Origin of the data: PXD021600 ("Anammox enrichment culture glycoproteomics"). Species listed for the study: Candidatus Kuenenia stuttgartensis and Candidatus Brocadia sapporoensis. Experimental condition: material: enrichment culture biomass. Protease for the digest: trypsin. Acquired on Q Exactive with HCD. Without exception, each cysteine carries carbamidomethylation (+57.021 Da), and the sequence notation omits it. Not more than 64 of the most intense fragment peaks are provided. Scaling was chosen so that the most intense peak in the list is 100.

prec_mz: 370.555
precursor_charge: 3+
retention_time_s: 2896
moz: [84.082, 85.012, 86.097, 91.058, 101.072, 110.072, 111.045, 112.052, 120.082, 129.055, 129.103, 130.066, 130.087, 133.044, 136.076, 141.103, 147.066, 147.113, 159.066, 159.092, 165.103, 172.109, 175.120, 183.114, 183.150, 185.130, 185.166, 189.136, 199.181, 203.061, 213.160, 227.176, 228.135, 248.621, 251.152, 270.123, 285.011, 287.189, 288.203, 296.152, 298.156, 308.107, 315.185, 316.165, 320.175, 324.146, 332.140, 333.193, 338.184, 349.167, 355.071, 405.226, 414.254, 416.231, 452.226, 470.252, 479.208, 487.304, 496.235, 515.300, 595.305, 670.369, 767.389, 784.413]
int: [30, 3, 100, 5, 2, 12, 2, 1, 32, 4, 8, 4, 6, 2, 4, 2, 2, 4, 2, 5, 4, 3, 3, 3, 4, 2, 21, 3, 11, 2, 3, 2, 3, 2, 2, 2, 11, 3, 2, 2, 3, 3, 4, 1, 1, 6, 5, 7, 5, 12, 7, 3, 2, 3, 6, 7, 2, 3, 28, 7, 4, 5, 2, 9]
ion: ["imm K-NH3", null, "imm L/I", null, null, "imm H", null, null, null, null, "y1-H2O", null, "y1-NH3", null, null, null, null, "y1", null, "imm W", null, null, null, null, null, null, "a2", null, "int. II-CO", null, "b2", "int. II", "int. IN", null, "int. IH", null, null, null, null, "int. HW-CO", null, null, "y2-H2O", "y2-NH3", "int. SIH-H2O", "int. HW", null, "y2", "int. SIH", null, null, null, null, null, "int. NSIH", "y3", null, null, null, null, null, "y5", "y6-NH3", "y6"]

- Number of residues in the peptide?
  The peptide has 9 residues.

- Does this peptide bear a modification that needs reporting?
  No.

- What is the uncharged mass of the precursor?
  1108.643 Da, i.e. (m/z − 1.00728) × 3.

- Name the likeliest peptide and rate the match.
  VIINSIHWK (0.99)

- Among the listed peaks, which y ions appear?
  y1, y2, y3, y5 and y6.